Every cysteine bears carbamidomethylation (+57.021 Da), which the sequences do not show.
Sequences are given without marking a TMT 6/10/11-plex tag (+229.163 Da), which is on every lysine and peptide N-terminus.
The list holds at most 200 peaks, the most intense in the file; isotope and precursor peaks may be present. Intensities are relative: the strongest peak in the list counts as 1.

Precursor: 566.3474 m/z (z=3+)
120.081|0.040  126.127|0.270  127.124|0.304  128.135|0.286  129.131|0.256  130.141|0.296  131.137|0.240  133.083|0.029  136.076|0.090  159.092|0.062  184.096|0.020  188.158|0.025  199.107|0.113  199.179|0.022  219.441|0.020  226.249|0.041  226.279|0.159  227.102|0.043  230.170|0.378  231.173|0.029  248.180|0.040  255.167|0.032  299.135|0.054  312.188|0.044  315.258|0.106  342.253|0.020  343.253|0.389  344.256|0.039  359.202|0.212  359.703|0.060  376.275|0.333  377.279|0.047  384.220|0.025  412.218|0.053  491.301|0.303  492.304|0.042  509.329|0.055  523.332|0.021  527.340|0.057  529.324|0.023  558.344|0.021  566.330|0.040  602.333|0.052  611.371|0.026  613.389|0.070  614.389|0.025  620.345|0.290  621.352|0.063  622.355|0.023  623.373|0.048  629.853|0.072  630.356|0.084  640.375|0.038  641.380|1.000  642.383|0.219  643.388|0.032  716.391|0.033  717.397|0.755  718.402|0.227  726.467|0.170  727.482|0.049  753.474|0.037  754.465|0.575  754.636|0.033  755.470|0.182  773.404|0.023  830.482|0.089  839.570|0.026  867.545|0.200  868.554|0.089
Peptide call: IPSNILLPEDK
ID confidence: very high, 99%
Other possibilities: none found
Modified residues: only the fixed ones
Formula: C72[13C]8H135N15[15N]2O22
Monoisotopic mass: 1696.0177 Da
Error: +1.6 ppm
Matched intensity: 87%
Backbone bonds with an ion: 9 of 10
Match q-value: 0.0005
Protein match: Protein MIS12 homolog (MIS12, Q9H081)
Protein positions: 93-103
Protein's organism: Homo sapiens
Observed mass: 1696.020 Da
Order taken from the database: P2-S3
Fragment assignments: reporter ion 126.13, reporter ion 127.12, reporter ion 128.14, reporter ion 129.13, reporter ion 130.14, reporter ion 131.14, int(PE-CO) 199.11, int(PE) 227.10, intact tag 230.17, intact tag 13C 231.17, int(PSN) 299.14, a1 315.26, b1 343.25, b1 13C 344.26, y4++ 359.20, y4++ 13C 359.70, y1 376.28, y1 13C 377.28, int(PSNI) 412.22, y2 491.30, y2 13C 492.30, b3-H2O 509.33, b3 527.34, y3-H2O 602.33, a4 613.39, a4 13C 614.39, y3 620.35, y3 13C 621.35, y3 13C2 622.36, b4-H2O 623.37, b4 641.38, b4 13C 642.38, b4 13C2 643.39, y4 717.40, y4 13C 718.40, a5 726.47, b5 754.47, b5 13C 755.47, y5 830.48, b6 867.55, b6 13C 868.55

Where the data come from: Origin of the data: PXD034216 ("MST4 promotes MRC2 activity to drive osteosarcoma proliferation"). Taxonomy: Homo sapiens. Peptides were produced with trypsin as the protease. Fragment spectra were generated by HCD and measured on Orbitrap Fusion.